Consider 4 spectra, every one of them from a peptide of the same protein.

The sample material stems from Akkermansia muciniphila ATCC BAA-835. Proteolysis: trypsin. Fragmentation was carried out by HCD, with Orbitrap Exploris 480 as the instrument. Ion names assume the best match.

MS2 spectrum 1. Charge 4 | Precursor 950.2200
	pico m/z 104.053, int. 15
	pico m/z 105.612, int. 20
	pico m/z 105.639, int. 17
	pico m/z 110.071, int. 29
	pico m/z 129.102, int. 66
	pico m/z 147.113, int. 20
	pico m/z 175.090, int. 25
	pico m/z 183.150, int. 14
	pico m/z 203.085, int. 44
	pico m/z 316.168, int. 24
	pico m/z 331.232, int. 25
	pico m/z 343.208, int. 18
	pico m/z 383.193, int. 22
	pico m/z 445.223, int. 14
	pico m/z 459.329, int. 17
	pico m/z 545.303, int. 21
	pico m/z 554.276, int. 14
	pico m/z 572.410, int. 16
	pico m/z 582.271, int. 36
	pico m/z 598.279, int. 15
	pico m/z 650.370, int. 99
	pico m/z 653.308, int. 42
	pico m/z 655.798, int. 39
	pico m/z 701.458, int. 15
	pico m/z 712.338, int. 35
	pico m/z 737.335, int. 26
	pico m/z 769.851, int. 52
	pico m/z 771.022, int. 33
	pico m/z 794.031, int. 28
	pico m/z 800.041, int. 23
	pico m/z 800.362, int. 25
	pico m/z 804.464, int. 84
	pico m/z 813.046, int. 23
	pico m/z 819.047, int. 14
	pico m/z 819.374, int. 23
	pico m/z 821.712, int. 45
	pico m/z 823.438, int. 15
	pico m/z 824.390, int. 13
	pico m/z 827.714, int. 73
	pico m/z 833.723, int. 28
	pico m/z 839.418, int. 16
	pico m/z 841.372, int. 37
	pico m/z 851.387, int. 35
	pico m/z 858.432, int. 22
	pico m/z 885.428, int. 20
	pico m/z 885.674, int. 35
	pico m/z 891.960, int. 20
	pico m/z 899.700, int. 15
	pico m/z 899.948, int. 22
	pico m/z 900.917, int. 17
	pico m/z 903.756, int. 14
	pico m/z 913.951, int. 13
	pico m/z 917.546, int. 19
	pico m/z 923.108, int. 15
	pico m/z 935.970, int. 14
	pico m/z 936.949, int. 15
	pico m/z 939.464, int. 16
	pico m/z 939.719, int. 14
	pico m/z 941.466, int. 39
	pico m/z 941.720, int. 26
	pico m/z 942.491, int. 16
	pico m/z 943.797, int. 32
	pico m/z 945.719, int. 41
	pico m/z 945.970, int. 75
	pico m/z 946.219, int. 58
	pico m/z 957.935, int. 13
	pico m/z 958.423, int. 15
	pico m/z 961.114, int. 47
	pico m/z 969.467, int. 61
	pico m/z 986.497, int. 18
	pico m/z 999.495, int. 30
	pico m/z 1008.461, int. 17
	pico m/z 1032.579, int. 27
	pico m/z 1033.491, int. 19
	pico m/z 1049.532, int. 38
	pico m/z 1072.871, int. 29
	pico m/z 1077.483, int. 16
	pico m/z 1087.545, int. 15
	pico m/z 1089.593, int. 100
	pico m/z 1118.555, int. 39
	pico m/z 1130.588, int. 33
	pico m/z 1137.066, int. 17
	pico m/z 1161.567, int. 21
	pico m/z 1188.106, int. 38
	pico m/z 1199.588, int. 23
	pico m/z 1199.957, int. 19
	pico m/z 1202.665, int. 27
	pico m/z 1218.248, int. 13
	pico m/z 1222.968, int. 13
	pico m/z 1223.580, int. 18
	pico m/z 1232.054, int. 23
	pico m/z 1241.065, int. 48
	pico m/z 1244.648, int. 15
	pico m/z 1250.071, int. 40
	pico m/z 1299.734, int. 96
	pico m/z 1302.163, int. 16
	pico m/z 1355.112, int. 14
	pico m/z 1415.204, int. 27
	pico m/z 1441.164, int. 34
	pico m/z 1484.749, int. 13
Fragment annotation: y1 +K = 147.113 | y3 +AI = 331.232 | y4 +K = 459.329 | y5 +I = 572.410 | y6 +E = 701.458 | y7 +C = 804.464 | y8 +I = 917.546 | y9 +D = 1032.579 | y10 +G = 1089.593 | y10++ = 545.303 | y11 +L = 1202.665 | y12 +P = 1299.734 | y12++ = 650.370 | y16++ = 823.438 | y17++ +H = 891.960 | y18++ +T = 942.491 | y21++ +YVN = 1130.588 | y22++ +D = 1188.106 | y23++ +I = 1244.648 | y24++ +D = 1302.163 | y26++ +PE = 1415.204 | y26+++ = 943.797 | y27+++ +K = 986.497 | y30+++ +AGM = 1072.871 | y31+++ +H = 1118.555 | y32+++ +E = 1161.567 | y33++++ +L = 899.700 | b2 +MA = 203.085 | b3 +L = 316.168 | b5 +EH = 582.271 | b6 +A = 653.308 | b8 +GM = 841.372 | b9 +K = 969.467 | b11++ +PE = 598.279 | b12++ +D = 655.798 | b13++ +I = 712.338 | b14++ +D = 769.851 | b15++ +Y = 851.387 | b16++ +V = 900.917 | b17++ +N = 957.935 | b18++ +T = 1008.461 | b20+++ +HG = 737.335 | b21+++ +T = 771.022 | b22+++ +S = 800.041 | b23++ +T = 1250.071 | b23+++ = 833.723 | b25++ +PL = 1355.112 | b25+++ = 903.756 | b27++ +GD = 1441.164 | b27+++ = 961.114 | y1-H2O = 129.102 | b23-H2O++ = 1241.065 | a2 = 175.090 | a5 = 554.276 | a9 = 941.466 | parent-H2O++++ = 945.719 | parent-NH3++++ = 945.970 | PLGD internal = 383.193 | imm M = 104.053 | imm H = 110.071 | y33++++ 13C = 899.948 | parent-NH3++++ 13C = 946.219
Sequence: MALEHAGMKPEDIDYVNTHGTSTPLGDICEIKAIK (confidence 99%)

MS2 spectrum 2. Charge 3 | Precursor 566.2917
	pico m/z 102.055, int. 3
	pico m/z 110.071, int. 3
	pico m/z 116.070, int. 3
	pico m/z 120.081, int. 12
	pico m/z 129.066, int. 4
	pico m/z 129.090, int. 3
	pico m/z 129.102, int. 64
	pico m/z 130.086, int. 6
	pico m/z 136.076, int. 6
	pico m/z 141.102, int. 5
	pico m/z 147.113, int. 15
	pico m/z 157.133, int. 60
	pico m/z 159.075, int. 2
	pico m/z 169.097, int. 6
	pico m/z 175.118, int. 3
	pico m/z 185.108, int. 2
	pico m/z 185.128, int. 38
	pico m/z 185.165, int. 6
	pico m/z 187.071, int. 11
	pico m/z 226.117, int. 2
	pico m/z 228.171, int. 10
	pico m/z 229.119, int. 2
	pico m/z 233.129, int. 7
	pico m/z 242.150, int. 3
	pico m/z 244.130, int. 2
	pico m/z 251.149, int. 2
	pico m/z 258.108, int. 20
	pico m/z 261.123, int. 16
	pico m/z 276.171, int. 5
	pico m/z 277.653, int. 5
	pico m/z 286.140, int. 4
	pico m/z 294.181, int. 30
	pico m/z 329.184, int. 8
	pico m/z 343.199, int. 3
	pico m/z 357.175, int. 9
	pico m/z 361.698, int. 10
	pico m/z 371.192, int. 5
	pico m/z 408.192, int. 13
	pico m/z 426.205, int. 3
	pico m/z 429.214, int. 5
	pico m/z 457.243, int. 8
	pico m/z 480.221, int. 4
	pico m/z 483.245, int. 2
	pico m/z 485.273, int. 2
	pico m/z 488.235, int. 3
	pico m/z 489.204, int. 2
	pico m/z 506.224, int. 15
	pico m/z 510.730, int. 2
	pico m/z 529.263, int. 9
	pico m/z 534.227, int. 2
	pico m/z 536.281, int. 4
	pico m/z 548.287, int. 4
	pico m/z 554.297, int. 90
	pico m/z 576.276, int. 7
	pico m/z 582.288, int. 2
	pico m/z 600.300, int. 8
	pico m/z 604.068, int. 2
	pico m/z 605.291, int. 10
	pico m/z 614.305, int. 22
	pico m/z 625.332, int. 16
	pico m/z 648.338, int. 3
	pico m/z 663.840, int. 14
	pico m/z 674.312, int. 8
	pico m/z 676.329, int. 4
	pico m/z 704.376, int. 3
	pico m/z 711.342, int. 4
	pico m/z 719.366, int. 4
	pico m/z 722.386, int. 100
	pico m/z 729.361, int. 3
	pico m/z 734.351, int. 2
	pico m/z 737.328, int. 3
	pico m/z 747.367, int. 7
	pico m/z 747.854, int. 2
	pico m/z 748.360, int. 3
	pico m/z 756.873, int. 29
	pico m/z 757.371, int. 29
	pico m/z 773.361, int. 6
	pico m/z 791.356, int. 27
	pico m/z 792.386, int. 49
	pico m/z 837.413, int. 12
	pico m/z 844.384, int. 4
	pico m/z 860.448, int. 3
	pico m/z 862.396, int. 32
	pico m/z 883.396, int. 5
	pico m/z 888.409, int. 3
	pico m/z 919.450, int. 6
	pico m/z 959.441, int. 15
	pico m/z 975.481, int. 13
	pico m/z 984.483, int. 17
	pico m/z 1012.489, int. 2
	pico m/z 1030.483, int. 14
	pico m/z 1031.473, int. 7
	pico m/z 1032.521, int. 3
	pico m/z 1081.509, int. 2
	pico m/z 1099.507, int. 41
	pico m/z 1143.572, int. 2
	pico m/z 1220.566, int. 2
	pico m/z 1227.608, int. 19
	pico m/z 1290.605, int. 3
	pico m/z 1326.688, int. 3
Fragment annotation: y1 +K = 147.113 | y2 +F = 294.181 | y3 +Y = 457.243 | y4 +P = 554.297 | y4++ = 277.653 | y5 +A = 625.332 | y6 +P = 722.386 | y6++ = 361.698 | y7 +D = 837.413 | y8 +F = 984.483 | y9 +D = 1099.507 | y10 +K = 1227.608 | y10++ = 614.305 | y11 +V = 1326.688 | y11++ = 663.840 | y13++ +GE = 756.873 | y14++ +A = 792.386 | b2 +IA = 185.128 | b3 +G = 242.150 | b4 +E = 371.192 | b8 = 860.448 | b9 +D = 975.481 | b11 +PA = 1143.572 | y1-H2O = 129.102 | y1-NH3 = 130.086 | y2-H2O = 276.171 | y9-H2O = 1081.509 | y13-NH3++ = 748.360 | a2 = 157.133 | a4 = 343.199 | AG internal = 129.066 | PA-CO internal = 141.102 | GE-CO internal = 159.075 | PA internal = 169.097 | GE internal = 187.071 | VK internal = 228.171 | EV internal = 229.119 | PY-CO internal = 233.129 | KD internal = 244.130 | AGE internal = 258.108 | PY internal = 261.123 | GEV internal = 286.140 | AGEV internal = 357.175 | PYF internal = 408.192 | PAPY internal = 429.214 | KDFD internal = 506.224 | imm E = 102.055 | imm F = 120.081 | imm Y = 136.076 | y13++ 13C = 757.371
Sequence: IAGEVKDFDPAPYFK (confidence 99%)

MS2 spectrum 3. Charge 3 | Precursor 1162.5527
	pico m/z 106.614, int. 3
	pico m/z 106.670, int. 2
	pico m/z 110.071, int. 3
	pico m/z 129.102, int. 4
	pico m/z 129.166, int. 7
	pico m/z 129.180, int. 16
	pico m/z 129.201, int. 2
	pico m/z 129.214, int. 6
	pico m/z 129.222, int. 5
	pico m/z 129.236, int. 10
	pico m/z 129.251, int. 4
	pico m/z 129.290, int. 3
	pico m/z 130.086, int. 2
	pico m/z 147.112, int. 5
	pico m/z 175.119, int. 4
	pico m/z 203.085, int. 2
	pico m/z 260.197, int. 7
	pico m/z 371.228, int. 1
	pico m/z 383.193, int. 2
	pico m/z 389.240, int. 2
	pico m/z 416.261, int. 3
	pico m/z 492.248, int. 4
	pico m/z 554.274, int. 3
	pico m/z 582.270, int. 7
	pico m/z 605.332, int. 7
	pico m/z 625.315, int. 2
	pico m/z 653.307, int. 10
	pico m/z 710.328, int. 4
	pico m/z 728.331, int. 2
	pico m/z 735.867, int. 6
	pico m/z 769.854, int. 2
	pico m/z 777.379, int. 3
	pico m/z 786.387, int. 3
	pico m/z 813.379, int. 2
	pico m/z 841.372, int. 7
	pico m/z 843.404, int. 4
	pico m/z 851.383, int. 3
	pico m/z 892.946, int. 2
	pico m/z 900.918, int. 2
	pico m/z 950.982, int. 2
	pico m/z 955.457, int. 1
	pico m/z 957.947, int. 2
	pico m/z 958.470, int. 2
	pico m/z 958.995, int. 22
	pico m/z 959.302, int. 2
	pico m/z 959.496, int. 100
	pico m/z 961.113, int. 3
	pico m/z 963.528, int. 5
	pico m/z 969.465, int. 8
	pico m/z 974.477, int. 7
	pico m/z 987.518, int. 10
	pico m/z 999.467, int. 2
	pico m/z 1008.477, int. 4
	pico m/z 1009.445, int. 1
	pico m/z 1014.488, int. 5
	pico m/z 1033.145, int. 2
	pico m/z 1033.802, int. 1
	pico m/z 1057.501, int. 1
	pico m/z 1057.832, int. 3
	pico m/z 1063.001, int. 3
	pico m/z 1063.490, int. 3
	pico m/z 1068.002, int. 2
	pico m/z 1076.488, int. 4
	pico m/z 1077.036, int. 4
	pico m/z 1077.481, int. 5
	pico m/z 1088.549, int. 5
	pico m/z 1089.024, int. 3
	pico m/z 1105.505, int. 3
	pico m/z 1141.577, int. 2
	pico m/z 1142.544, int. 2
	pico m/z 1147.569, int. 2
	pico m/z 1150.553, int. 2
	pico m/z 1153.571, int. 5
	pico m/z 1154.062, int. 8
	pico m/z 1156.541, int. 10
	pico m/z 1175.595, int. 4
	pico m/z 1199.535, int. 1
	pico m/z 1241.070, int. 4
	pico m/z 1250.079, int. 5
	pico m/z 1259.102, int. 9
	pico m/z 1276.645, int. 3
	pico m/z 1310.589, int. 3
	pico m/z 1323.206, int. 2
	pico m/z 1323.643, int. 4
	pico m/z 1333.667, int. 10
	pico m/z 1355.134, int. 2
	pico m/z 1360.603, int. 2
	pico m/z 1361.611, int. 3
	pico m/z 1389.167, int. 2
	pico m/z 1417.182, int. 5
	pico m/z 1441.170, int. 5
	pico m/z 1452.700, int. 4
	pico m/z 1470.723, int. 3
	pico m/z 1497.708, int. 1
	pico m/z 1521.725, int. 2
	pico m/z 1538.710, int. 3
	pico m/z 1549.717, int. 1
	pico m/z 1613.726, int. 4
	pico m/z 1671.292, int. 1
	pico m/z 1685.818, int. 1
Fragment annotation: y1 +K = 147.112 | y2 +I = 260.197 | y3 +E = 389.240 | y4 +C = 492.248 | y5 +I = 605.332 | y7 +GD = 777.379 | y9 +PL = 987.518 | y11 +ST = 1175.595 | y12 +T = 1276.645 | y13 +G = 1333.667 | y14 +H = 1470.723 | y14++ = 735.867 | y15++ +T = 786.387 | y16 +N = 1685.818 | y16++ = 843.404 | y17++ +V = 892.946 | y18++ +Y = 974.477 | y23++ = 1259.102 | y26++ +GMK = 1417.182 | y27++ +A = 1452.700 | y29+++ +EH = 1057.501 | b2 +MA = 203.085 | b5 +LEH = 582.270 | b6 +A = 653.307 | b7 +G = 710.328 | b8 +M = 841.372 | b9 +K = 969.465 | b12 +PED = 1310.589 | b14 +ID = 1538.710 | b14++ = 769.854 | b15++ +Y = 851.383 | b16++ +V = 900.918 | b17++ +N = 957.947 | b20++ +THG = 1105.505 | b22++ +TS = 1199.535 | b23++ +T = 1250.079 | b25++ +PL = 1355.134 | b27++ +GD = 1441.170 | b28++ +I = 1497.708 | b30++ +CE = 1613.726 | y1-H2O = 129.102 | y1-NH3 = 130.086 | y3-H2O = 371.228 | b18-H2O++ = 999.467 | b23-H2O++ = 1241.070 | a5 = 554.274 | a6 = 625.315 | a8 = 813.379 | parent-H2O+++ = 1156.541 | PLGD internal = 383.193 | imm H = 110.071 | y29+++ 13C = 1057.832
Sequence: MALEHAGMKPEDIDYVNTHGTSTPLGDICEIK (confidence 99%)

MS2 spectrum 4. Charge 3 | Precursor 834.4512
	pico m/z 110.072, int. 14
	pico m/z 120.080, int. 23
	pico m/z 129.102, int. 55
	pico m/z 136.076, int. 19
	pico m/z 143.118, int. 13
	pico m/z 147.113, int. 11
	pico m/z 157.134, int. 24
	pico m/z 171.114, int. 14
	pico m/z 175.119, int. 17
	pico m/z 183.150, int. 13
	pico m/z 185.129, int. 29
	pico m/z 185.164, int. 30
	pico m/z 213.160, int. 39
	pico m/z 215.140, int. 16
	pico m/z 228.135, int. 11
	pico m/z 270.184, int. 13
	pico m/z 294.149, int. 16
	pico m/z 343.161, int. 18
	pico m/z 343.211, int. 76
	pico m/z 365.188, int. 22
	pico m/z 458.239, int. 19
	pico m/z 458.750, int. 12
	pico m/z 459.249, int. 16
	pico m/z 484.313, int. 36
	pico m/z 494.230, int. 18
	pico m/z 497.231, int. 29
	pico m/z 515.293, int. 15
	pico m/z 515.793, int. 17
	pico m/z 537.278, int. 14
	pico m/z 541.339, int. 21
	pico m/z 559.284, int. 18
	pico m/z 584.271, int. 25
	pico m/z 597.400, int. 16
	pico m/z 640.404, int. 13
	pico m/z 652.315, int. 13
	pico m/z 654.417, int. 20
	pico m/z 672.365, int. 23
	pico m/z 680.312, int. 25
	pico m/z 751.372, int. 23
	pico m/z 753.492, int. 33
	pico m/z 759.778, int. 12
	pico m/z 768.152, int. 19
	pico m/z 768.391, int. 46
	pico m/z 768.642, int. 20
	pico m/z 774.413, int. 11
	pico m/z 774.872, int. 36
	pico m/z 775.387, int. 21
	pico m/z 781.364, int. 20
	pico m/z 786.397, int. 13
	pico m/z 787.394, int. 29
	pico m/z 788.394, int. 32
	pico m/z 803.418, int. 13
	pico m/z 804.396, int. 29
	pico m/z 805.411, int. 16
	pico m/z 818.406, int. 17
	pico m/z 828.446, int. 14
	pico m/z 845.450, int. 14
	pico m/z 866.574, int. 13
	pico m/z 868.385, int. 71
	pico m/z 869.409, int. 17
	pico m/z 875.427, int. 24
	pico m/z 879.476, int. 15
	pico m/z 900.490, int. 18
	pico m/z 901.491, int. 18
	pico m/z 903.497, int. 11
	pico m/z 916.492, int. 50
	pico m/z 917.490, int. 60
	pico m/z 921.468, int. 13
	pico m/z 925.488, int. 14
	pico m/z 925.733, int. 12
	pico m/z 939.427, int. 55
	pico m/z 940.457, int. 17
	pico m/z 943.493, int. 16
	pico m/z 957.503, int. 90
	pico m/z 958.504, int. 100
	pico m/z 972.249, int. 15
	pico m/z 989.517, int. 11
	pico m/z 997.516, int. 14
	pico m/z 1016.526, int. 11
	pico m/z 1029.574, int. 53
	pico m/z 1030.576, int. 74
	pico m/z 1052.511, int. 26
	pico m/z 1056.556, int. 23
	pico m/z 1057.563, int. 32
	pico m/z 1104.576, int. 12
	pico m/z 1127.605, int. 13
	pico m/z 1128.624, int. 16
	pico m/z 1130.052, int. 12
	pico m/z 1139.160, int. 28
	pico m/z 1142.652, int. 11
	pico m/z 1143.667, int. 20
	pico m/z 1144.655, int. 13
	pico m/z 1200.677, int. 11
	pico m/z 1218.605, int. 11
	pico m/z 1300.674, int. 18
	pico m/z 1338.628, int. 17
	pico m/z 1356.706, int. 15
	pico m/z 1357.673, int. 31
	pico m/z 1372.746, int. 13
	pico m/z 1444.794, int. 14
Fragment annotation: y1 +K = 147.113 | y2 +M(+15.99) = 294.149 | y3 +A = 365.188 | y4 +E = 494.230 | y5 +W = 680.312 | y6 +T = 781.364 | y7 +S = 868.385 | y8 +A = 939.427 | y9 +L = 1052.511 | y10++ +D = 584.271 | y14++ = 774.872 | b2 +IV = 213.160 | b5 +ITG = 484.313 | b6 +I = 597.400 | b7 +G = 654.417 | b8 +V = 753.492 | b9 +I = 866.574 | y1-H2O = 129.102 | y7-CH4SO = 804.396 | y8-CH4SO = 875.427 | a2 = 185.164 | parent-H2O+++ = 828.446 | GIG internal = 228.135 | IGV internal = 270.184 | NDL internal = 343.161
Sequence: IVITGIGVISPLGNDLASTWEAM(+15.99)K (confidence 99%)

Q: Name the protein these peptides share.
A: 3-oxoacyl-[acyl-carrier-protein] synthase 2 (Amuc_1327, B2UKM8).

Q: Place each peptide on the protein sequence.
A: IVITGIGVISPLGNDLASTWEAMK (6-29), IAGEVKDFDPAPYFK (50-64), MALEHAGMKPEDIDYVNTHGTSTPLGDICEIK (287-318), MALEHAGMKPEDIDYVNTHGTSTPLGDICEIKAIK (287-321).

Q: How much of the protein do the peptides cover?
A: Coverage 18% (74/415 residues).